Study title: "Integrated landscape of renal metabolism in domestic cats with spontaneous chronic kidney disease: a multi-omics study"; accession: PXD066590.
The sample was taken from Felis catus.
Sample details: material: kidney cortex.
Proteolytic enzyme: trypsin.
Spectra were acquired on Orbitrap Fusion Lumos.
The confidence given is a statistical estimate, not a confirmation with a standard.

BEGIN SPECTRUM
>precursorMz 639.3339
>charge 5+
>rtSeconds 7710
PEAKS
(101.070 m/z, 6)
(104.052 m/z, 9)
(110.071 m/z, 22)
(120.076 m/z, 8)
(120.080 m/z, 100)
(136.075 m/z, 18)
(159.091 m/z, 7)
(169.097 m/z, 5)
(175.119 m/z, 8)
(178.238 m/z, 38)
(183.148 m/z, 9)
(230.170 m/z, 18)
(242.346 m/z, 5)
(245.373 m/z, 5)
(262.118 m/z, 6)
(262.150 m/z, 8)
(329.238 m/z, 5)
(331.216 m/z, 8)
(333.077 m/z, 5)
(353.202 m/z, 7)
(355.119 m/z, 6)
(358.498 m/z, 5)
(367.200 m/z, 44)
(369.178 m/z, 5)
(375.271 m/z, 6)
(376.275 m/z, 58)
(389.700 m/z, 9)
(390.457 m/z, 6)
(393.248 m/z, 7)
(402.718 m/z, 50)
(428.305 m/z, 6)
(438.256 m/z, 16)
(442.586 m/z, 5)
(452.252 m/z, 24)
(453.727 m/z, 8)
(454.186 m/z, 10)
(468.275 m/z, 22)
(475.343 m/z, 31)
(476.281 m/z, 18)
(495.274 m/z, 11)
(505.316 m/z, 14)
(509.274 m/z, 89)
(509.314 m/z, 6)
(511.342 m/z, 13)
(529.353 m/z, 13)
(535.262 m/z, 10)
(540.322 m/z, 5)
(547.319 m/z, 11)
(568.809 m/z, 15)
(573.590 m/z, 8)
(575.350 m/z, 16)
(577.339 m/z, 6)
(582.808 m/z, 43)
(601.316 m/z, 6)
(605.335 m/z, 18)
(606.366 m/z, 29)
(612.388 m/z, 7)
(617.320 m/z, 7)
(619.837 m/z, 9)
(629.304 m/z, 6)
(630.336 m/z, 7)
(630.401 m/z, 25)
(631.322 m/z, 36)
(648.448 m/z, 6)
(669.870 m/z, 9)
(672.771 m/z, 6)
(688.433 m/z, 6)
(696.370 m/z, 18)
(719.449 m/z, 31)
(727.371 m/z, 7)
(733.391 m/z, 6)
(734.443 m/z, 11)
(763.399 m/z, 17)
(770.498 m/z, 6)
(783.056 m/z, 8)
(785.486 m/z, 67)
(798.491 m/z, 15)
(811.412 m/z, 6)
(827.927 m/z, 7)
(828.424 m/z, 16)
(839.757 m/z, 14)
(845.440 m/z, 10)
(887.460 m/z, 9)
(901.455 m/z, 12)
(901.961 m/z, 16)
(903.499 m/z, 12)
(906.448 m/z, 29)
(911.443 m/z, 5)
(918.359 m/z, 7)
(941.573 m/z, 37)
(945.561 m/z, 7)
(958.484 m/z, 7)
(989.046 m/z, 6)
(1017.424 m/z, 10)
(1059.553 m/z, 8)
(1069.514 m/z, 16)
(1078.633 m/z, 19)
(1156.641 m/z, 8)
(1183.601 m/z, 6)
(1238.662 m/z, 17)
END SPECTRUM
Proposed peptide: (tmt)-THHQAVNFNIFEGMVC(cam)HGVPLVTISR - secure, 99%
Mods: a TMT 6/10/11-plex tag on the N-terminus and carbamidomethylation on C16 | Calculated monoisotopic mass: 3191.6324 Da | Precursor error: +0.2 ppm | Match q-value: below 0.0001 | Protein match: Amidohydrolase-related domain-containing protein (DPYS, A0ABI7YJM2) | Location: 434-459 | Protein's organism: Felis catus | Precursor neutral mass: 3191.633 Da | Stretches of unproven order: N9-I10, G13-V15, G18-V19, T23-I24
Peak assignments: immonium Q at 101.07, immonium M at 104.05, immonium H at 110.07, immonium F at 120.08, y1 at 175.12, tag ion at 230.17, int. NF at 262.12, y2 at 262.15, b1 at 331.22, int. C(cam)HG at 355.12, b4 2+ at 367.20, y7 2+ at 393.25, b5 2+ at 402.72, b6 2+ at 452.25, int. VC(cam)HG at 454.19, b2 at 468.28, y4 at 476.28, b7 2+ at 509.27, y5 at 575.35, a3 at 577.34, b8 2+ at 582.81, b3 at 605.34, y11 2+ at 619.84, b9-NH3 2+ at 631.32, y6 at 688.43, b10 2+ at 696.37, b4 at 733.39, y14 2+ at 763.40, y7 at 785.49, y15 2+ at 827.93, y16 2+ at 901.46, y16 2+ isotope at 901.96, b6 at 903.50, y9 at 941.57, y10 at 1078.63, y11 at 1238.66